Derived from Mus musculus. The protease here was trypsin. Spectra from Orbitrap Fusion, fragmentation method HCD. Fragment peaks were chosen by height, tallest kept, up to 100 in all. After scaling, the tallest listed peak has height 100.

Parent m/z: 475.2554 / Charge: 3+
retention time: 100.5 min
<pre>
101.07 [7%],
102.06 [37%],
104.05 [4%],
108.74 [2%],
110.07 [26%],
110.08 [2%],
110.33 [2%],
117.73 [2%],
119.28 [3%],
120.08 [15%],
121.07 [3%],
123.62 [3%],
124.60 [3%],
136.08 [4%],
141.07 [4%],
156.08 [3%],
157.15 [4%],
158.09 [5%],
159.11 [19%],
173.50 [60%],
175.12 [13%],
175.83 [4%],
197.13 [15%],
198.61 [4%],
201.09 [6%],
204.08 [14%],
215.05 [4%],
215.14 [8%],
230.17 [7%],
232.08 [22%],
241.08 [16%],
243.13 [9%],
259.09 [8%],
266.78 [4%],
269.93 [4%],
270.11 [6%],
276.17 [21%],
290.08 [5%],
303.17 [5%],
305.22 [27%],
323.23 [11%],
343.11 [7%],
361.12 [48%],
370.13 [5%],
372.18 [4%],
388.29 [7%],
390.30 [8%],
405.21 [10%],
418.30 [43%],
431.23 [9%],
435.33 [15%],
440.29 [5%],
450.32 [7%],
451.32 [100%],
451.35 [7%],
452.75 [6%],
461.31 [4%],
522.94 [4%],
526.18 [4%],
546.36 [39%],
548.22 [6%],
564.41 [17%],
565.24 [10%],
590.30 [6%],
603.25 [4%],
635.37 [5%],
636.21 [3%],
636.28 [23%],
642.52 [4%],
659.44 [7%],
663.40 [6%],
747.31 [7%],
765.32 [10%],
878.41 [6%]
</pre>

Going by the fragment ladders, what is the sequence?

Charge 3+ and m/z 475.2554 put the neutral mass of the precursor at 1422.744 Da.

y series, C-terminal residue first, counted from water plus a proton (19.018):
y1 175.12: +156.10 = R
y2 276.17: +101.05 = T
y3 405.21: +129.04 = E
y4 565.24: +160.03 = C(+57.02)
y5 636.28: +71.04 = A
y6 765.32: +129.04 = E
y7 878.41: +113.09 = L/I
From the final y ion to the whole peptide (MH+): 545.34 = perhaps L/I + Q, after taking off the terminal +304.21 (order unknown)

With a proton (1.007) as the starting point, the b ladder from the N-terminus reads:
b1 418.30: +417.29 = L/I with the terminal +304.21
b2 546.36: +128.06 = Q
b3 659.44: +113.08 = L/I

(+304.21)-LQLEAC(+57.02)ETR matches; calculated mass 1422.746 Da. Caveat: nothing in these steps tells L from I.

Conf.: firm, 99%
Identified fragments: imm Q = 101.07; imm E = 102.06; y1-NH3 = 158.09; y1 = 175.12; y2 = 276.17; intact tag = 305.22; int(EAC(+57.02)-H2O) = 343.11; int(EAC(+57.02)) = 361.12; a1 = 390.30; y3 = 405.21; b1 = 418.30; b2 = 546.36; y4-NH3 = 548.22; y4 = 565.24; y5 = 636.28; b3 = 659.44; y6-H2O = 747.31; y6 = 765.32; y7 = 878.41